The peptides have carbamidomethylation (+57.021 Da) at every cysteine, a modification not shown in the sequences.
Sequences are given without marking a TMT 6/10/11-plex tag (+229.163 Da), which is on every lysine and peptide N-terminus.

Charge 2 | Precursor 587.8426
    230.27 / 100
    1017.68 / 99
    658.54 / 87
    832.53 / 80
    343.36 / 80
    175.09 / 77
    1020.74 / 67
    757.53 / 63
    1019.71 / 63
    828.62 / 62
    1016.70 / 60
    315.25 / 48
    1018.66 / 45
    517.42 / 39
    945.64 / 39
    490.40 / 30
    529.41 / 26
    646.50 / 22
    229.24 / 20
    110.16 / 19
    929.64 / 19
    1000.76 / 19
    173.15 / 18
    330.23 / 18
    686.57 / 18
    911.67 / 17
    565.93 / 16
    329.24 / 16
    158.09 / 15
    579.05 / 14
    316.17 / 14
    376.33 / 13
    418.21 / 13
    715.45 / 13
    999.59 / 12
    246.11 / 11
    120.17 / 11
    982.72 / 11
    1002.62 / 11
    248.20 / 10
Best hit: LWEVATAR, probability 99%
Molecular formula: C51[13C]4H88N13[15N]O14
Bond coverage: 7 of 7
Organism: Homo sapiens
Neutral mass: 1173.671 Da
Residues the ladder does not order: none
Peak assignments: 175.09 [y1] | 229.24 [y2-NH3] | 246.11 [y2] | 315.25 [a1] | 329.24 [y3-H2O] | 330.23 [y3-NH3] | 343.36 [b1] | 418.21 [y4] | 517.42 [y5] | 529.41 [b2] | 579.05 [prec-H2O 2+] | 646.50 [y6] | 658.54 [b3] | 757.53 [b4] | 828.62 [b5] | 832.53 [y7] | 911.67 [b6-H2O] | 929.64 [b6] | 982.72 [b7-H2O] | 1000.76 [b7]

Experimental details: Source species: Homo sapiens. Digestion protease: trypsin. Instrument and fragmentation method: Orbitrap Fusion, HCD. Fragment masses are of low resolution, good to about 0.5 m/z.